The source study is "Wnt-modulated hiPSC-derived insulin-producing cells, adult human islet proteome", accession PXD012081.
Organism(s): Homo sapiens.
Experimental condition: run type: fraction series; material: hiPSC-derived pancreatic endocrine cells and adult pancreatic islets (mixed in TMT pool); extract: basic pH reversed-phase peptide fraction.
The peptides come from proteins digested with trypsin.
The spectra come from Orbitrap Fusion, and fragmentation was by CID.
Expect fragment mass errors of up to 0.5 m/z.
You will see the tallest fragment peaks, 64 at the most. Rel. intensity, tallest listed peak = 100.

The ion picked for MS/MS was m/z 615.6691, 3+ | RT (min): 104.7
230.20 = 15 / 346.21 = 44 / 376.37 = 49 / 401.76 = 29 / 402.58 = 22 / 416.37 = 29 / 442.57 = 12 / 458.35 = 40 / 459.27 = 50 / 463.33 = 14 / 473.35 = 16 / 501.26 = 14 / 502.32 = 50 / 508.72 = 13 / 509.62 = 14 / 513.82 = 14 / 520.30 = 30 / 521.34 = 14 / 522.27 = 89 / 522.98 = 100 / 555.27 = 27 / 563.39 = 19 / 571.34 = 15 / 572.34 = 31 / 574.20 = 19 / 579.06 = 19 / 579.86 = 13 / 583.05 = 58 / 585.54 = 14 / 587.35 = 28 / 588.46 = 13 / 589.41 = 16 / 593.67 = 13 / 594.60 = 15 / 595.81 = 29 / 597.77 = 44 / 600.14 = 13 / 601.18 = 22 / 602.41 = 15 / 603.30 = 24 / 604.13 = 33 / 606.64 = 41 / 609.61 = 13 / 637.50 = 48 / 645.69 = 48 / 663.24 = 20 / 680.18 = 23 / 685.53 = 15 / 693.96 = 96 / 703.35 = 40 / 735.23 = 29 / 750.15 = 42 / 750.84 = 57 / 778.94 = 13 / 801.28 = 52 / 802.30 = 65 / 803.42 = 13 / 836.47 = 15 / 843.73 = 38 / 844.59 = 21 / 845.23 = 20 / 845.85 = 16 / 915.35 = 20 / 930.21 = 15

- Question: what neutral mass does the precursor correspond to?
  (m/z − 1.00728) × 3 = 1843.985 Da.

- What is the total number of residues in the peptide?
  It contains 15 residues.

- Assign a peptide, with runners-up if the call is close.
  * [TMT6plex]-GDSTIVIENDIIGNR [0.99]

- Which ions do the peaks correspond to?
  b8 2+	522.98
b11 2+	693.96
y9 2+	522.27
b6	802.30
b12 2+	750.84
y7	801.28
y4	459.27
b10 2+	637.50
y3	346.21
b7 2+	458.35
b5	703.35
y5	572.34
y5-NH3	555.27
b7	915.35
b13 2+	778.94
b6 13C	803.42